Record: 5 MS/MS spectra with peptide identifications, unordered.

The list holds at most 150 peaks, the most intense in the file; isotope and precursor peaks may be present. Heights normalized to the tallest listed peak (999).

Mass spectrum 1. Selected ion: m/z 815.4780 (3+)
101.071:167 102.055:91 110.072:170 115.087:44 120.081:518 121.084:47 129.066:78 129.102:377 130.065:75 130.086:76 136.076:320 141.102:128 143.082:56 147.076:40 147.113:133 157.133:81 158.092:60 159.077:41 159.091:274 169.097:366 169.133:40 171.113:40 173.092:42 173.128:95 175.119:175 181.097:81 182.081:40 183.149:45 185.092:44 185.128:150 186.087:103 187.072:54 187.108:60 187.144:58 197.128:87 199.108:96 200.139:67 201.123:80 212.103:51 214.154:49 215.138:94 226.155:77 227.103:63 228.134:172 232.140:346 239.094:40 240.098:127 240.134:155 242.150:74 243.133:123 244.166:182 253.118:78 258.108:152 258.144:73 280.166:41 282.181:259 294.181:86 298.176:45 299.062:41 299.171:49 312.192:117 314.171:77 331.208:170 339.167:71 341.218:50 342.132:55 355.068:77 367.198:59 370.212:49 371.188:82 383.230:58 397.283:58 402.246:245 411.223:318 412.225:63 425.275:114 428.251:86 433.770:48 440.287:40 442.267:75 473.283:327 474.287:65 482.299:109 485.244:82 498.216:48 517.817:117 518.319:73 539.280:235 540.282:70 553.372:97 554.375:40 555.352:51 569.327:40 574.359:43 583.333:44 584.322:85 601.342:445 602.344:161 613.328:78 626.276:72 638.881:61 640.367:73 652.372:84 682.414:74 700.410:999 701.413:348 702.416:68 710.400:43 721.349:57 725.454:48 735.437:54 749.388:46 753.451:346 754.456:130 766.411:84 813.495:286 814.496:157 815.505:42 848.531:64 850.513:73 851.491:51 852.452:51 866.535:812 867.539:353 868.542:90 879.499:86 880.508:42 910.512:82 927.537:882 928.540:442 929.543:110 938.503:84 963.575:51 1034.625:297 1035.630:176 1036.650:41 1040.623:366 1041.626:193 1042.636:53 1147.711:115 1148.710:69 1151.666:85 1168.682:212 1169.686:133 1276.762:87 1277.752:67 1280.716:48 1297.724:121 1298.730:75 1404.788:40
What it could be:
1. LAEKPTIIPALEQLNIVQAAVGR (confidence 0.99)
Labelled peaks:
101.071,imm Q
102.055,imm E
115.087,internal AA-28
141.102,internal PA-28
143.082,internal AA
157.133,a2
158.092,y1-17
169.097,internal PA
171.113,internal AV
175.119,y1
181.097,internal PT-18
185.128,b2
187.144,internal TI-28
197.128,internal TI-18
199.108,internal PT
200.139,internal LN-28
214.154,internal QL-28
215.138,internal TI
226.155,internal KP
228.134,internal LN
232.140,y2
240.098,internal EQ-18
240.134,internal EK-18
242.150,internal QL
243.133,internal LE
258.108,internal EQ
258.144,internal EK
282.181,internal IPA
294.181,internal PTI-18
299.171,internal VQA
312.192,internal PTI
314.171,b3
331.208,y3
341.218,internal LNI
402.246,y4
411.223,internal PALE
412.225,internal PALE 13C
425.275,internal PTII
433.770,b8^2
440.287,internal KPTI
442.267,b4
473.283,y5
474.287,y5 13C
482.299,b9^2
517.817,b10^2
518.319,b10^2 13C
539.280,internal PALEQ
540.282,internal PALEQ 13C
574.359,b11^2
601.342,y6
602.344,y6 13C
638.881,b12^2
640.367,b6
652.372,internal PALEQL
700.410,y7
701.413,y7 13C
702.416,y7 13C2
725.454,a7
735.437,b7-18
753.451,b7
754.456,b7 13C
813.495,y8
814.496,y8 13C
815.505,y8 13C2
848.531,b8-18
866.535,b8
867.539,b8 13C
868.542,b8 13C2
910.512,y9-17
927.537,y9
928.540,y9 13C
929.543,y9 13C2
1034.625,b10
1035.630,b10 13C
1040.623,y10
1041.626,y10 13C
1042.636,y10 13C2
1147.711,b11
1148.710,b11 13C
1168.682,y11
1169.686,y11 13C
1276.762,b12
1297.724,y12
1298.730,y12 13C

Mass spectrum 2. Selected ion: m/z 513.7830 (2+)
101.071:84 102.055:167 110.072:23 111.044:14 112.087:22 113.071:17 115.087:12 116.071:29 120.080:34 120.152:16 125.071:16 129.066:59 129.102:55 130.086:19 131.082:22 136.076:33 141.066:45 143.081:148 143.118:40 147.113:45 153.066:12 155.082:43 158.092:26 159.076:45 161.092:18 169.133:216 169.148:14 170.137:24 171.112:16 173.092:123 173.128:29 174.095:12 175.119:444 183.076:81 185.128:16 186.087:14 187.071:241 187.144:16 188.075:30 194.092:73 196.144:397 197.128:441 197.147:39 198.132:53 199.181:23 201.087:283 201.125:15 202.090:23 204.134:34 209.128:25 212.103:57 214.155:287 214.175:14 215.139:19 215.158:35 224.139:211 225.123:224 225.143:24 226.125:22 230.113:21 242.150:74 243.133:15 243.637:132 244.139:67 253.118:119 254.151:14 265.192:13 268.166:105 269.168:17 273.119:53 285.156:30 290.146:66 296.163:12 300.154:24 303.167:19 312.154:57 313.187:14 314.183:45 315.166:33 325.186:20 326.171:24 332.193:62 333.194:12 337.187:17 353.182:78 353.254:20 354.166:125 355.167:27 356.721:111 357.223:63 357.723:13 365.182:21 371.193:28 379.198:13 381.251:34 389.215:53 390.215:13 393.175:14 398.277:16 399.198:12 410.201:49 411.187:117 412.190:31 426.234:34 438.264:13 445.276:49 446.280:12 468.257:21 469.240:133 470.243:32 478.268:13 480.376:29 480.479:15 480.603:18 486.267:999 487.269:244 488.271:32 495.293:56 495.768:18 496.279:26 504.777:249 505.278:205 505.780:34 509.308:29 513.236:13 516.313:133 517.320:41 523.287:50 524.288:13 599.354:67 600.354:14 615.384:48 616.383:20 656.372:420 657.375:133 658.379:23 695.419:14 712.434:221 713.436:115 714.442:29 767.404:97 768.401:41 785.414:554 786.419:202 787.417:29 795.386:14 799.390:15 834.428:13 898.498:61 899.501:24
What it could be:
1. QLEGLPVDR (confidence 0.99)
Labelled peaks:
101.071,a1
102.055,imm E
112.087,imm R-17
143.118,internal GL-28
158.092,y1-17
159.076,internal EG-28
169.133,internal PV-28
170.137,internal PV-28 13C
171.112,internal GL
175.119,y1
187.071,internal EG
188.075,internal EG 13C
197.128,internal PV
198.132,internal PV 13C
214.155,a2
215.139,internal LE-28
215.158,a2 13C
224.139,b2-18
225.123,b2-17
225.143,b2-18 13C
226.125,b2-17 13C
242.150,b2
243.133,internal LE
243.637,y4^2
244.139,y4^2 13C
268.166,internal GLP
269.168,internal GLP 13C
273.119,y2-17
290.146,y2
300.154,internal LEG
312.154,internal PVD
353.182,b3-18
354.166,b3-17
355.167,b3-17 13C
371.193,b3
389.215,y3
390.215,y3 13C
410.201,b4-18
411.187,b4-17
412.190,b4-17 13C
468.257,y4-18
469.240,y4-17
470.243,y4-17 13C
486.267,y4
487.269,y4 13C
488.271,y4 13C2
504.777,prec-18^2
505.278,prec-18^2 13C
505.780,prec-18^2 13C2
523.287,b5-18
524.288,b5-18 13C
599.354,y5
600.354,y5 13C
656.372,y6
657.375,y6 13C
658.379,y6 13C2
767.404,y7-18
768.401,y7-18 13C
785.414,y7
786.419,y7 13C
787.417,y7 13C2
834.428,b8-18
898.498,y8
899.501,y8 13C

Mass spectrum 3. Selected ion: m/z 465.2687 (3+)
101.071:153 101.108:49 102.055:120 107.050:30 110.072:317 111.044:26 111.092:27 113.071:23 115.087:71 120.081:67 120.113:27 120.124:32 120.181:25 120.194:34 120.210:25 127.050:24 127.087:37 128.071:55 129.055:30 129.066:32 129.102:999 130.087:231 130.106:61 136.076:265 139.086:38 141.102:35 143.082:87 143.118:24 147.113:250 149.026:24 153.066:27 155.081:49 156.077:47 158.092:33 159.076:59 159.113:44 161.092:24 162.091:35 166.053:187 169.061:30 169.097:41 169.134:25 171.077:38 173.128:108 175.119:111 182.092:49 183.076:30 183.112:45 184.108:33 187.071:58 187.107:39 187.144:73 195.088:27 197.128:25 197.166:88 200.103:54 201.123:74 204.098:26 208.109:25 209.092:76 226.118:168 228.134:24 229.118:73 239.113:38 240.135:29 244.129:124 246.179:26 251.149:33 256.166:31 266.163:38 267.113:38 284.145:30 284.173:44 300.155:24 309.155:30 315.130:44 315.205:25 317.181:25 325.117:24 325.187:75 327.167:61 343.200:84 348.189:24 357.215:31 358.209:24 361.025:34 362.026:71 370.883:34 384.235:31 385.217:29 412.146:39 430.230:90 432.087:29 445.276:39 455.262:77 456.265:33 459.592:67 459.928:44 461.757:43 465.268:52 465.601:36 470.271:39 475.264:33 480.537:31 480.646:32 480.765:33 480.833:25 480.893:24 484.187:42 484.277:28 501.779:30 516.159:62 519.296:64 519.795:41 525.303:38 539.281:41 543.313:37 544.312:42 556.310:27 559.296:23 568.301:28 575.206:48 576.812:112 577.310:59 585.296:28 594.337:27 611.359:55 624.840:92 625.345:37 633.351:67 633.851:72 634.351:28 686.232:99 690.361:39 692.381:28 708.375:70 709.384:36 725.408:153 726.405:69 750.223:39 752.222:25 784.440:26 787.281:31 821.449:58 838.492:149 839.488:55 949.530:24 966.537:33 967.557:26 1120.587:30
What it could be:
1. KLDAQLNRPPNK (confidence 0.99)
Labelled peaks:
101.071,imm Q
101.108,a1
129.102,y1-18
130.087,y1-17
130.106,y1-18 13C
147.113,y1
228.134,y4^2
244.129,y2-17
300.155,internal LDA
309.155,internal PPN
315.130,internal DAQ
357.215,b3
358.209,y3
384.235,internal LNR
455.262,y4
456.265,y4 13C
459.592,prec-17^3
459.928,prec-17^3 13C
461.757,b8-17^2
465.268,prec^3
465.601,prec^3 13C
470.271,b8^2
475.264,y8-17^2
519.296,y9^2
519.795,y9^2 13C
539.281,b5-17
556.310,b5
568.301,y10-17^2
576.812,y10^2
577.310,y10^2 13C
594.337,y5-17
611.359,y5
624.840,y11-17^2
625.345,y11-17^2 13C
633.351,y11^2
633.851,y11^2 13C
634.351,y11^2 13C2
708.375,y6-17
709.384,y6-17 13C
725.408,y6
726.405,y6 13C
821.449,y7-17
838.492,y7
949.530,y8-17
966.537,y8

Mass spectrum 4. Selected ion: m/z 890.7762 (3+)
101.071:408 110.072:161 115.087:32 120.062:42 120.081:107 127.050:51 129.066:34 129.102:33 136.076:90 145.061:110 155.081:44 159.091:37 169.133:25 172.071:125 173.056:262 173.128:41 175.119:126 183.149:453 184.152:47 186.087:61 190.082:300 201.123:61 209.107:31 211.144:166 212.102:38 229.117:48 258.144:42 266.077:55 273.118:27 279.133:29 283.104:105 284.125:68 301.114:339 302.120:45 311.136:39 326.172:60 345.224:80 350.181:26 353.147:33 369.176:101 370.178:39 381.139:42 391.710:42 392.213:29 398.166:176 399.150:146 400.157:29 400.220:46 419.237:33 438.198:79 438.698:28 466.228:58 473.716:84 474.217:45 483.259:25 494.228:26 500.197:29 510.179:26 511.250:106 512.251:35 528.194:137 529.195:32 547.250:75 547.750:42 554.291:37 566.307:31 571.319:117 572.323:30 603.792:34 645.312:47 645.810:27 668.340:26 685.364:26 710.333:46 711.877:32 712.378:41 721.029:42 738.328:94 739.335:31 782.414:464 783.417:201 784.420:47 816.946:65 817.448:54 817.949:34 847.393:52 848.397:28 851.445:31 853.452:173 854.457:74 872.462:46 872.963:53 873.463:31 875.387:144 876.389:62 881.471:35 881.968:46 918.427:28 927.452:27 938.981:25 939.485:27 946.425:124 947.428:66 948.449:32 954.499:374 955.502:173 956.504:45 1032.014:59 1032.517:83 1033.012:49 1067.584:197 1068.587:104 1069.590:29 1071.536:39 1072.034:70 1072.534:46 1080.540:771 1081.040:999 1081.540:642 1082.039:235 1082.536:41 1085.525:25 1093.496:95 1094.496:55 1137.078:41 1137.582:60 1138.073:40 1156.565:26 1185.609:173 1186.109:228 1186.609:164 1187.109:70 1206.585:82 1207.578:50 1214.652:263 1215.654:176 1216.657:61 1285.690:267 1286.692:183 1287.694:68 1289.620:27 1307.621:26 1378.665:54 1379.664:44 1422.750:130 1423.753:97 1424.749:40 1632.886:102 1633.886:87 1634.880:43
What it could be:
1. DGQPLPGEDEPLHAFITAPNPEAVR (confidence 0.99)
Labelled peaks:
101.071,imm Q
110.072,imm H
120.081,imm F
145.061,a2
155.081,internal PG
173.056,b2
175.119,y1
183.149,internal PL-28
184.152,internal PL-28 13C
186.087,internal GQ
211.144,internal PL
212.102,internal PN
273.118,a3
283.104,b3-18
284.125,internal PGE
301.114,b3
302.120,b3 13C
345.224,y3
381.139,b4-17
391.710,y7^2
392.213,y7^2 13C
398.166,b4
399.150,internal PGED
400.157,internal PGED 13C
419.237,internal PLHA
438.198,internal PNPE
483.259,a5
494.228,b5-17
511.250,b5
512.251,b5 13C
528.194,internal PGEDE
529.195,internal PGEDE 13C
554.291,y5-17
566.307,internal PLHAF
571.319,y5
572.323,y5 13C
668.340,y6-17
685.364,y6
711.877,y13^2
712.378,y13^2 13C
782.414,y7
783.417,y7 13C
784.420,y7 13C2
816.946,y15^2
817.448,y15^2 13C
817.949,y15^2 13C2
853.452,y8
854.457,y8 13C
872.462,y16-18^2
872.963,y16-18^2 13C
873.463,y16-18^2 13C2
881.471,y16^2
881.968,y16^2 13C
938.981,y17^2
939.485,y17^2 13C
954.499,y9
955.502,y9 13C
956.504,y9 13C2
1032.014,y19^2
1032.517,y19^2 13C
1033.012,y19^2 13C2
1067.584,y10
1068.587,y10 13C
1069.590,y10 13C2
1071.536,y20-18^2
1072.034,y20-17^2
1072.534,y20-17^2 13C
1080.540,y20^2
1081.040,y20^2 13C
1081.540,y20^2 13C2
1082.039,y20^2 13C3
1137.078,y21^2
1137.582,y21^2 13C
1185.609,y22^2
1186.109,y22^2 13C
1186.609,y22^2 13C2
1187.109,y22^2 13C3
1214.652,y11
1215.654,y11 13C
1216.657,y11 13C2
1285.690,y12
1286.692,y12 13C
1287.694,y12 13C2
1422.750,y13
1423.753,y13 13C
1424.749,y13 13C2
1632.886,y15
1633.886,y15 13C
1634.880,y15 13C2

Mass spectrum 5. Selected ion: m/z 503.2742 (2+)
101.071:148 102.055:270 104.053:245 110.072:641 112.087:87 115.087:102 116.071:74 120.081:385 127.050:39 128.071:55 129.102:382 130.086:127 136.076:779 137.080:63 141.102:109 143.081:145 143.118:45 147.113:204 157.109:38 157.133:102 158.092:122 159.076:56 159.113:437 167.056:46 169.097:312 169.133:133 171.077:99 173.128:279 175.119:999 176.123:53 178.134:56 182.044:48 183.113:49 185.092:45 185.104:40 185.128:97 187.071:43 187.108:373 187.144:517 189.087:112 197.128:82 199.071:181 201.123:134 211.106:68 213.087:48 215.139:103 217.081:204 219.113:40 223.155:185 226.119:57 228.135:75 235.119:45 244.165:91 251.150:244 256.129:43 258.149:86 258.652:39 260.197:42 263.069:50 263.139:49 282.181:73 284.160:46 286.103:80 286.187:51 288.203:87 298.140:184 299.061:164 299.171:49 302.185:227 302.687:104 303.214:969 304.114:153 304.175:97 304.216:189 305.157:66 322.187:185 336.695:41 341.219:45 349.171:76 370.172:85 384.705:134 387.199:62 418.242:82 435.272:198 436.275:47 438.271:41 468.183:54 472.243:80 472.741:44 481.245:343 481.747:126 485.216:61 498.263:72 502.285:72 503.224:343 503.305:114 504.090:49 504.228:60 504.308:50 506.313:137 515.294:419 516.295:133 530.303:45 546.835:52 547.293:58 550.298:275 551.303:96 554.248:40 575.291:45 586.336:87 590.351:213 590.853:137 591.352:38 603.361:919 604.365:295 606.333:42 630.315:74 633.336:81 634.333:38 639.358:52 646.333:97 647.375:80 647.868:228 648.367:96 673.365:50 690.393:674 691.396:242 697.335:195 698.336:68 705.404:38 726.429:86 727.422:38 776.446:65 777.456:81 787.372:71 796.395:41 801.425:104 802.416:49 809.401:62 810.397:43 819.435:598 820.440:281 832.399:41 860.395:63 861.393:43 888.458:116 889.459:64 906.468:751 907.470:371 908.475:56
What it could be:
1. VSESPALFR (confidence 0.99)
Labelled peaks:
102.055,imm E
112.087,imm R-17
120.081,imm F
157.109,y1-18
158.092,y1-17
159.113,a2
169.097,b2-18
175.119,y1
176.123,y1 13C
187.108,b2
256.129,internal SPA
282.181,internal PAL
286.103,internal SES-18
298.140,b3-18
302.185,y5^2
302.687,y5^2 13C
304.114,internal SES
304.175,y2-18
305.157,y2-17
322.187,y2
336.695,y6-18^2
418.242,y3-17
435.272,y3
436.275,y3 13C
506.313,y4
586.336,y5-17
603.361,y5
604.365,y5 13C
673.365,y6-17
690.393,y6
691.396,y6 13C
801.425,y7-18
802.416,y7-17
819.435,y7
820.440,y7 13C
888.458,y8-18
889.459,y8-18 13C
906.468,y8
907.470,y8 13C
908.475,y8 13C2

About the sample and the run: Species of origin: Drosophila melanogaster. The proteins underwent trypsin digestion. Instrument: Q Exactive, HCD.